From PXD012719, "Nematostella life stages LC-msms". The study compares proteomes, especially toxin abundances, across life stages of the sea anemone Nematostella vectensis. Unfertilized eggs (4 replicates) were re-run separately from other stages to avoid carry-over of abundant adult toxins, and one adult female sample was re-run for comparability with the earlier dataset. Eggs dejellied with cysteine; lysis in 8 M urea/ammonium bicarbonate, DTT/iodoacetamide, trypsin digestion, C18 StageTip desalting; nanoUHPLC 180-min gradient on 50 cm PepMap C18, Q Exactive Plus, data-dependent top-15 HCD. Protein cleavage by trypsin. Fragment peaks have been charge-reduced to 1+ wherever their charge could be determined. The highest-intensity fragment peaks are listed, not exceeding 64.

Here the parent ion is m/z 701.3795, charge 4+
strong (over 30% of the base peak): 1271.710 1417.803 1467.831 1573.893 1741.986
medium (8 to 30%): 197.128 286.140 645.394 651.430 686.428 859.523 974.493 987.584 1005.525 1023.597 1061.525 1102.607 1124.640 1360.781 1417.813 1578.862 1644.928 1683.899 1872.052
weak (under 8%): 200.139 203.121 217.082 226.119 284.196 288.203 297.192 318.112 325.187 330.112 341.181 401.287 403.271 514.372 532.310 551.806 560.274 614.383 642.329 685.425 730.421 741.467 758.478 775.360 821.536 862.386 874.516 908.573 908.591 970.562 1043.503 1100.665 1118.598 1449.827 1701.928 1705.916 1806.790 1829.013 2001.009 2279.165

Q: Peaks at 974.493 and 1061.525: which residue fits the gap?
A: Gap of 87.032 observed, consistent with residue mass 87.032 for serine (S).

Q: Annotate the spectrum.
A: 403.27: y4; 532.31: y5; 645.39: y6; 758.48: y7; 859.52: y8; 987.58: y9; 1100.67: y10; 1360.78: y12; 1417.80: y13; 1573.89: y15; 1644.93: y16; 1741.99: y17; 1829.01: y18; 200.14: b2; 297.19: b3; 974.49: b10; 1061.53: b11; 970.56: y9-NH3; 226.12: internal PAG; 325.19: internal PAGV

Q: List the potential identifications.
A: AKPGLSSFGESPAGVGPYLQTLIEGAKK - secure, 99%

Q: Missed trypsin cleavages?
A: Yes; the enzyme missed 1, after K27.